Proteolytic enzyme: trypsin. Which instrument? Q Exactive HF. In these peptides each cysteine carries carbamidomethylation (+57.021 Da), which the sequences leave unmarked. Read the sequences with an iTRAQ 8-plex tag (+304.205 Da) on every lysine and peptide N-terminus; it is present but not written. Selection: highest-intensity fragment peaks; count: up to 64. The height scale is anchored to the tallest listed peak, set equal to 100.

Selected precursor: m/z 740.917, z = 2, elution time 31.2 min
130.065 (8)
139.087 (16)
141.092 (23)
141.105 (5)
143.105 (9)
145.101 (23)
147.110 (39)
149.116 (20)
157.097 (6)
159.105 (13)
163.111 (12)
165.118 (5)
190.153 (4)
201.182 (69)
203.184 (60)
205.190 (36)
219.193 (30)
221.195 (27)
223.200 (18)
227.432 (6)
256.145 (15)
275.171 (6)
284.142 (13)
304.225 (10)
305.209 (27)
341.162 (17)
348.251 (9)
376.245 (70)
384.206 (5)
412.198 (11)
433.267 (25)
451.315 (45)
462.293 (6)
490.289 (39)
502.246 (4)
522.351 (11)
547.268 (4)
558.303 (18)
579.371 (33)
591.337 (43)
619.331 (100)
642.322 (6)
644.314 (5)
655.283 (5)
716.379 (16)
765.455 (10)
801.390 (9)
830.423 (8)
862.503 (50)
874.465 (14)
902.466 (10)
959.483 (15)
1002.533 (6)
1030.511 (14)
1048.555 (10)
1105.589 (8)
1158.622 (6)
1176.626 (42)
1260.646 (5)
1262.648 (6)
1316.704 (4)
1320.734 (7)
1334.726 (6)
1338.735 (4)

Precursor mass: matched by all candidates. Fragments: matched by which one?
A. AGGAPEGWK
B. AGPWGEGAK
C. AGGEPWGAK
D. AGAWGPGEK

Answer: C
Number of matched b and y ions: 7 for A, 11 for B, 15 for C and 6 for D.

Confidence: very high
Explained peaks:
451.315  y(1)
522.351  y(2)
579.371  y(3)
765.455  y(4)
862.503  y(5)
1048.555  y(7)
1105.589  y(8)
376.245  b(1)
433.267  b(2)
490.289  b(3)
619.331  b(4)
716.379  b(5)
902.466  b(6)
959.483  b(7)
1030.511  b(8)
348.251  a(1)
462.293  a(3)
591.337  a(4)
874.465  a(6)
412.198  internal PWGA
305.209  whole tag